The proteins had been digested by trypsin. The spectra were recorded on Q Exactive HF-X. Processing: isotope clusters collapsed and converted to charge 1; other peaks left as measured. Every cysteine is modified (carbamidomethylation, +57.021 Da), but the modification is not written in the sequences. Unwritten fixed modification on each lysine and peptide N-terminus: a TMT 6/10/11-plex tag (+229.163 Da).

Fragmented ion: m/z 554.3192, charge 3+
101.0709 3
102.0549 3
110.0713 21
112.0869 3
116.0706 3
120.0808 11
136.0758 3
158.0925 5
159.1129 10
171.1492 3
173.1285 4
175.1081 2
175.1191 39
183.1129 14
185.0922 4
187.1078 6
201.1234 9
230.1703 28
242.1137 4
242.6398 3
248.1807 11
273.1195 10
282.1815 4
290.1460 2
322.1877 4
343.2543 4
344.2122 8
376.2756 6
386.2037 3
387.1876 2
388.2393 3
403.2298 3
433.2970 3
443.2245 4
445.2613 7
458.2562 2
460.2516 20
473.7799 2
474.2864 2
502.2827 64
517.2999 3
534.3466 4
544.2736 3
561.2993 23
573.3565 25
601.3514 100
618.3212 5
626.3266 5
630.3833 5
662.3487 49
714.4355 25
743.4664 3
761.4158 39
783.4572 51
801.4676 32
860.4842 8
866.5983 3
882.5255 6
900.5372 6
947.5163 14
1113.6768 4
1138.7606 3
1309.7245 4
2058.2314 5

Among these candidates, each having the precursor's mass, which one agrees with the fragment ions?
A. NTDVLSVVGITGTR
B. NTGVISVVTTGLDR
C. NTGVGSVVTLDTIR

NTGVISVVTTGLDR, option B. Match counts for b and y ions: 3 for A, 16 for B and 5 for C.

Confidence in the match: secure
Explained peaks: imm(R-NH3) at 112.0869 | y1-NH3 at 158.0925 | SV-CO internal at 159.1129 | IS-CO internal at 173.1285 | y1 at 175.1191 | IS-H2O internal at 183.1129 | SV internal at 187.1078 | IS internal at 201.1234 | cleaved tag at 230.1703 | y2-NH3 at 273.1195 | y2 at 290.1460 | b1 at 344.2122 | y3-NH3 at 386.2037 | TGLD internal at 387.1876 | y3 at 403.2298 | y4-NH3 at 443.2245 | b2 at 445.2613 | y4 at 460.2516 | a3 at 474.2864 | b3 at 502.2827 | y5-NH3 at 544.2736 | y5 at 561.2993 | a4 at 573.3565 | b4 at 601.3514 | y6 at 662.3487 | b5 at 714.4355 | y7 at 761.4158 | b6-H2O at 783.4572 | b6 at 801.4676 | y8 at 860.4842 | b7-H2O at 882.5255 | b7 at 900.5372 | y9 at 947.5163